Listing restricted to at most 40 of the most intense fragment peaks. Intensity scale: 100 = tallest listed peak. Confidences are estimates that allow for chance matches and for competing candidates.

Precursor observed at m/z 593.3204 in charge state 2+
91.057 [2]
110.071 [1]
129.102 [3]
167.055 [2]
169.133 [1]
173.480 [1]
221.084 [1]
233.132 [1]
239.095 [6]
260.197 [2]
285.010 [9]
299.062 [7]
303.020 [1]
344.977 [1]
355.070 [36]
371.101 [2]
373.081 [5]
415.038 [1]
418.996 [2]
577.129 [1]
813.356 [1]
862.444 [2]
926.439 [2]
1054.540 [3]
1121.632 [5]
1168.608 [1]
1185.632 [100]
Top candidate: M[Oxidation]LDKDGHIKI (0.90)
Mods: oxidation on M1
Precursor error: +3.3 ppm
Explained intensity: 56%
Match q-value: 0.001
Measured neutral mass: 1184.626 Da
Order not fixed by the main ion series: M1-H7
Interpreted peaks: 260.197 (y2) | 813.356 (b7) | 926.439 (b8) | 1054.540 (b9) | 862.444 (b8-CH4SO) | 233.132 (a2) | 1185.632 (precursor) | 110.071 (Imm-H)

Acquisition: Organism(s): Homo sapiens. Experimental condition: run type: fraction series; strain: SK-N-MC expressing HLA-A*02:01; material: cells; health: Ewing sarcoma; treatment: untreated; extract: HLA class I peptides (bb7.2 immunoprecipitation); fraction: 8. No protease step here; the peptides were measured undigested. Note that the instrument was Orbitrap Fusion.